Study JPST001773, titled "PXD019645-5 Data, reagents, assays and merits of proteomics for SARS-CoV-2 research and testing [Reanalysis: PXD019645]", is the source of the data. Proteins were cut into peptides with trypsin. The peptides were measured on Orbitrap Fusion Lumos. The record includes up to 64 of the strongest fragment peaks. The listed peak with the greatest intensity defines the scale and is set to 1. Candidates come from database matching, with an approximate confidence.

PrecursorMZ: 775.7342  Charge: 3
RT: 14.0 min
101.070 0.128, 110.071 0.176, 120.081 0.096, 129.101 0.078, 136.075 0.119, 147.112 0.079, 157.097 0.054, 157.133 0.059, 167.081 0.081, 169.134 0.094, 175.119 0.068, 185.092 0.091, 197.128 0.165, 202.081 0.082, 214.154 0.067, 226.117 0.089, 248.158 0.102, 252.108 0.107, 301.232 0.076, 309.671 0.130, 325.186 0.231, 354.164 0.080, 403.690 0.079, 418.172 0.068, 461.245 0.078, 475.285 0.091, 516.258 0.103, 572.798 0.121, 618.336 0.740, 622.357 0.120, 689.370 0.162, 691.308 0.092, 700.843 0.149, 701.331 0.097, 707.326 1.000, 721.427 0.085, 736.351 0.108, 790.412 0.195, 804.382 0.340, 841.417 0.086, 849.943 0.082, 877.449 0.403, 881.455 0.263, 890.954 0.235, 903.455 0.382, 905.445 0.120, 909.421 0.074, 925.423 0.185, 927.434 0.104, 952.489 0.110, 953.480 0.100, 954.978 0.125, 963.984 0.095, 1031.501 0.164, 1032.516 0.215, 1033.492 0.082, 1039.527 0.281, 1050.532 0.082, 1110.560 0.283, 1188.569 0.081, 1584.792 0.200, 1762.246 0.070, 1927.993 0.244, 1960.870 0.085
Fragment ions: 147.112 y1 +K, 248.158 y2 +T, 475.285 y4 +NL, 622.357 y5 +F, 721.427 y6 +V, 881.455 y7 +C[+57.0215], 952.489 y8 +A, 1039.527 y9 +S, 1110.560 y10 +A, 252.108 b2 +NH, 707.326 b6, 354.164 b6++, 804.382 b7 +P, 903.455 b8 +V, 1031.501 b9 +Q, 516.258 b9++, 572.798 b10++ +L, 129.101 y1-H2O, 325.186 internal-NLP, 418.172 internal-SAC[+57.0215]V, 101.070 immonium Q, 110.071 immonium H, 120.081 immonium F
Proposed sequence: NHPMNLPVQLAASAC[+57.0215]VFNLTK [firm]
Modifications: carbamidomethylation on C15 | Chemical formula: C102H165N29O29S2 | Monoisotopic mass: 2324.1769 Da | Matched intensity: 45% | Precursor neutral mass: 2324.181 Da